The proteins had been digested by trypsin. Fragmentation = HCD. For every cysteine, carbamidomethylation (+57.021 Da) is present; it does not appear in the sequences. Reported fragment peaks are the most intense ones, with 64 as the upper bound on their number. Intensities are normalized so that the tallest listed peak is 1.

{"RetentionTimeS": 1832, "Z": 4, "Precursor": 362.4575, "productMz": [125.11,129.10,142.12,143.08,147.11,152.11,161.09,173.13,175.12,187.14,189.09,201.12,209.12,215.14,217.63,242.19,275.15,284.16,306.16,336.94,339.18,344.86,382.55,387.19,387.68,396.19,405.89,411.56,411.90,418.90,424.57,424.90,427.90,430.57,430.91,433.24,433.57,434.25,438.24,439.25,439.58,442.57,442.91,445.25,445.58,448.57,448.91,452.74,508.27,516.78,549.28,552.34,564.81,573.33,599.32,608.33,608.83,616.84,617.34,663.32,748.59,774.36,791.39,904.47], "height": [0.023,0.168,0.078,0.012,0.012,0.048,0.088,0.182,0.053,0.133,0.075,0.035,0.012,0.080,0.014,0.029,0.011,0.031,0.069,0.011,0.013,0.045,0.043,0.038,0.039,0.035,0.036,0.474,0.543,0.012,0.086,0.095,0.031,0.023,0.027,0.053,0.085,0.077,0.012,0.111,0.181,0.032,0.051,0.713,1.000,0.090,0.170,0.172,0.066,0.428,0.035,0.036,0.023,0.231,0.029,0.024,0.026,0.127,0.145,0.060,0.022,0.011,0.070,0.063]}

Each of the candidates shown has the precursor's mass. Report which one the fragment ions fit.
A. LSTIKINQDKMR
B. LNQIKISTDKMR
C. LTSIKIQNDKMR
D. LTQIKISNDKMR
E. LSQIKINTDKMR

C
b and y ions with a match: 17 for A, 8 for B, 20 for C, 12 for D and 9 for E.

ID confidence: 99%
Assignments: y1 175.12; y2 306.16; y3 434.25; y3^2 217.63; y4 549.28; y4^2 275.15; y5 663.32; y6 791.39; y6^2 396.19; y7 904.47; y7^2 452.74; y8^2 516.78; y8^3 344.86; y9^2 573.33; y9^3 382.55; y10^2 616.84; y10^3 411.56; y11^3 445.25; b2 215.14; b11^3 424.90; y3-NH3^2 209.12; y6-NH3 774.36; y6-H2O^2 387.19; y6-NH3^2 387.68; y8-NH3^2 508.27; y9-NH3^2 564.81; y10-NH3^2 608.33; b3-H2O 284.16; a2 187.14; internal TS-CO 161.09; internal SI-CO 173.13; internal TS 189.09; internal SI 201.12; internal IK 242.19; y10^3 M+1 411.90; y11^3 M+1 445.58; y10-NH3^2 M+1 608.83; y10^2 M+1 617.34